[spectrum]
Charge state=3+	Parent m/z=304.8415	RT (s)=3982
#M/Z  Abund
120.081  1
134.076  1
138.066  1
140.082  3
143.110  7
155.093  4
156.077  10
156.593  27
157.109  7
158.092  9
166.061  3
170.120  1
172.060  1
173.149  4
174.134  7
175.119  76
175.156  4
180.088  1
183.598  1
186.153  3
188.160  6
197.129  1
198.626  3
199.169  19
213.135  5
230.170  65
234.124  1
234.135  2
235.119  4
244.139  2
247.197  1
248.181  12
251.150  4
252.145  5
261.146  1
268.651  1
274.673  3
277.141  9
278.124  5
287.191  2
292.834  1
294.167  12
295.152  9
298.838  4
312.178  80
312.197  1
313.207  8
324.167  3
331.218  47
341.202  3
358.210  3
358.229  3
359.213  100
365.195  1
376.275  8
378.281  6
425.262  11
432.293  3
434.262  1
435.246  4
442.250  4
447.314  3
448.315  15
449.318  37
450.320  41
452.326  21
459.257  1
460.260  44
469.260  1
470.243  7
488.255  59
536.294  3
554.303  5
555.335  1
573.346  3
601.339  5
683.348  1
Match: RHHGLHR (likely)
What each peak is:
156.59,y2^2
157.11,y1-H2O
158.09,y1-NH3
175.12,y1
213.14,y3^2
277.14,b2-NH3
294.17,b2
295.15,y2-NH3
298.84,precursor-H2O^3
312.18,y2
425.26,y3

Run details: Source species: Homo sapiens. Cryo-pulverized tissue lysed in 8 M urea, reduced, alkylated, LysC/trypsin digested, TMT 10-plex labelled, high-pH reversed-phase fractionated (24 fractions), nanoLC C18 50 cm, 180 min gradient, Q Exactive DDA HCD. Experimental condition: material: lung tissue; clinical group: never-smoker lung adenocarcinoma without EGFR or ALK alteration; extract: tryptic peptides, high-pH reversed-phase fraction, global proteome; fraction: 7. The peptides result from digestion with trypsin. Which instrument and fragmentation? Q Exactive and HCD.